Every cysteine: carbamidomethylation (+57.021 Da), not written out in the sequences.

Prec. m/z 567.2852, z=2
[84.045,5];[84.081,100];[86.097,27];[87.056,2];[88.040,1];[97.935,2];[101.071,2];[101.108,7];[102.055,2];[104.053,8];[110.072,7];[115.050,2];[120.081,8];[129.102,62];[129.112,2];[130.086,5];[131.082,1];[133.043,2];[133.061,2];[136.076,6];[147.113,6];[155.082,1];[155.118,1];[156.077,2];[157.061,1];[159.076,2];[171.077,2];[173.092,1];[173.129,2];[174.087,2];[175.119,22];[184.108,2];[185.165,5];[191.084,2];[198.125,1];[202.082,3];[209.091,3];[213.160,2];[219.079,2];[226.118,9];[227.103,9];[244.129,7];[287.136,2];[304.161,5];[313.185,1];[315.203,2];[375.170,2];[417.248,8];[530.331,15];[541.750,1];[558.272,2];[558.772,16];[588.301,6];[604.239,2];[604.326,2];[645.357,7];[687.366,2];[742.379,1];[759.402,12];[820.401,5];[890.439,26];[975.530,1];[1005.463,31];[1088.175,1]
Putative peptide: KDMNDIIER
Chance of being right: 99%
Modified residues: none | Formula: C46H80N14O17S | Monoisotopic mass: 1132.5547 Da | Backbone bonds with an ion: 8 of 8 | Protein: Aldehyde dehydrogenase domain-containing protein (NEMVEDRAFT_v1g179476, A7RLS5) | Protein's organism: Nematostella vectensis | Precursor neutral mass: 1132.556 Da | Peptide ends: one end was not made by the enzyme
Annotation:
84.045  imm E-H2O
84.081  imm K-NH3
86.097  imm L/I
87.056  imm N
88.040  imm D
101.108  a1
102.055  imm E
104.053  imm M
129.112  imm R
175.119  y1
226.118  b2-H2O
227.103  b2-NH3
244.129  b2
287.136  y2-NH3
304.161  y2
375.170  b3
417.248  y3
530.331  y4
558.772  parent-NH3++
604.239  b5
645.357  y5
742.379  y6-NH3
759.402  y6
890.439  y7
1005.463  y8

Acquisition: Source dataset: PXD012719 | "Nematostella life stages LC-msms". Origin (species): Nematostella vectensis. The enzyme used for digestion was trypsin. Peptides were fragmented with HCD and the spectra were recorded on Q Exactive.